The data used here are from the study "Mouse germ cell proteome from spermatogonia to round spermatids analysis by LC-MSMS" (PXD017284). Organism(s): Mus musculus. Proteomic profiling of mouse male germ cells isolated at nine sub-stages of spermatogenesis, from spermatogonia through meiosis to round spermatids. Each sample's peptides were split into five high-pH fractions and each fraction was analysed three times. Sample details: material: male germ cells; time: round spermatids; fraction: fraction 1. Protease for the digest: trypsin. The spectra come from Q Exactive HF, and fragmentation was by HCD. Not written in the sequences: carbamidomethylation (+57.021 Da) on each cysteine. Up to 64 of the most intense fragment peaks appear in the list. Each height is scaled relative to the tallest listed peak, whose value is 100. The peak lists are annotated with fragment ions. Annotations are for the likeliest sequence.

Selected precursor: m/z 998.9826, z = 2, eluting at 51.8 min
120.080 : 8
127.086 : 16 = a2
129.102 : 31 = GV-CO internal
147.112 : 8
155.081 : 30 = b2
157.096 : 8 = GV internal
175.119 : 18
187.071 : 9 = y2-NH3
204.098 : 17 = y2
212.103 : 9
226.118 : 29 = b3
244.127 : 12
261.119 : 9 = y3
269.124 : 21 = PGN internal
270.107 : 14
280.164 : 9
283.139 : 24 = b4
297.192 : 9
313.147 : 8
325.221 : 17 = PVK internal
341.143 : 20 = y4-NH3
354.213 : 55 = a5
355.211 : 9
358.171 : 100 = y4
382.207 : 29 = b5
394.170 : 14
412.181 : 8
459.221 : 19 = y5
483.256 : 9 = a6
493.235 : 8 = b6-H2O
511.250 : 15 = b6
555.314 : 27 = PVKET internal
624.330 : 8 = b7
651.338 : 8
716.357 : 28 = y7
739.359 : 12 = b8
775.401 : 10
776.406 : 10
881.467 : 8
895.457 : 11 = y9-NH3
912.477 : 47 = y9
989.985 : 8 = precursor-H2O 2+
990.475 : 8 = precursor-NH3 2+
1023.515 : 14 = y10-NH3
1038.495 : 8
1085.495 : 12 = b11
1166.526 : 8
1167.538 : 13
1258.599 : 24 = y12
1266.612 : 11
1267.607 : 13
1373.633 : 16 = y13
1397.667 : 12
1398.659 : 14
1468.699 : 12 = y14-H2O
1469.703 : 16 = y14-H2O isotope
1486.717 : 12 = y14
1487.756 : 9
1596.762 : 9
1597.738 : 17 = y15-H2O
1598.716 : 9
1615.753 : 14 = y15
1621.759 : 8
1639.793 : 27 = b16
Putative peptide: GPAGVELN[+0.9840]SMQPVKETPGNA
P(correct): 0.99
Modifications: deamidation on N8 | Elemental formula: C84H137N23O31S | Monoisotopic mass: 1995.9572 Da | Error: -3.3 ppm | Share of listed intensity explained: 74% | Bond coverage: 13 of 19 | Source protein: Solute carrier family 2, facilitated glucose transporter member 3 (Slc2a3, P32037) | Residues: 474-493 | Organism: Mus musculus | Neutral mass: 1995.951 Da | Residues whose order the peaks leave open: G1-P2, S9-Q11, P12-V13, K14-E15, N19-A20